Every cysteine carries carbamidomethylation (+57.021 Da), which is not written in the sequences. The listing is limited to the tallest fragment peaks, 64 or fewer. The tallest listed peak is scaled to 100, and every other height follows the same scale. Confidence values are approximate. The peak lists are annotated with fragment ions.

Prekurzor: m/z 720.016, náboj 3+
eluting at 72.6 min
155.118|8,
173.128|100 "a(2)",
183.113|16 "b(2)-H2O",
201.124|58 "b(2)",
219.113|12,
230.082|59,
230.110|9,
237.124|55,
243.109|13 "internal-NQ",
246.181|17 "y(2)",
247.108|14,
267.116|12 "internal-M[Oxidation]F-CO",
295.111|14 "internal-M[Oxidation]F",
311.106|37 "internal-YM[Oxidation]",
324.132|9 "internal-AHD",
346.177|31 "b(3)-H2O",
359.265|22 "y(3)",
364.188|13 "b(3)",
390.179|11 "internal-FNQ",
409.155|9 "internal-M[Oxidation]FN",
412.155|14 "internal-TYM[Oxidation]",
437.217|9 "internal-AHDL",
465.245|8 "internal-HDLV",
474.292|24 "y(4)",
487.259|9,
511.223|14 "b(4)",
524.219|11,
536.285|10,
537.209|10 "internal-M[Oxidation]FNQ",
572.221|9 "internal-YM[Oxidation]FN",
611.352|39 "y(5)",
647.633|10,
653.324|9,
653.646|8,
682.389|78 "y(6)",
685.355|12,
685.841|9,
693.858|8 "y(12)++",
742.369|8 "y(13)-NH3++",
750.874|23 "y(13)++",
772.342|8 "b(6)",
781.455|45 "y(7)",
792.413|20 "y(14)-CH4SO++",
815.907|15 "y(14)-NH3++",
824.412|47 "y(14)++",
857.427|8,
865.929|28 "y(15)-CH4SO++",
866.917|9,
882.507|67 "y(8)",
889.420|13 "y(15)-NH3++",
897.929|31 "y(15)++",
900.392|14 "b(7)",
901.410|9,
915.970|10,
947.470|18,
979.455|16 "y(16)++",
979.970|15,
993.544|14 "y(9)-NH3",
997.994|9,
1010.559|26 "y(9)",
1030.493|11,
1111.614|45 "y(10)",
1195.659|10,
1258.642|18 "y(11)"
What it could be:
1) VTYM[Oxidation]FNQM[Oxidation]TQTVAHDLVK: 0.99
Mods: oxidation on M4 and oxidation on M8
Elemental formula: C94H148N24O30S2
Cleavages seen: 15 of 17
Species: Ramazzottius varieornatus
Precursor neutral mass: 2157.026 Da

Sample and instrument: Species listed for the study: Ramazzottius varieornatus and Hypsibius exemplaris. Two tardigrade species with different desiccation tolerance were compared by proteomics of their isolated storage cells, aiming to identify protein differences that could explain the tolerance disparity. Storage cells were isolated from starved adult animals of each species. The sample: material: storage cells; treatment: starved 48 h. The proteins underwent trypsin digestion. The peptide ions were fragmented by HCD; the mass spectrometer was Orbitrap Exploris 480.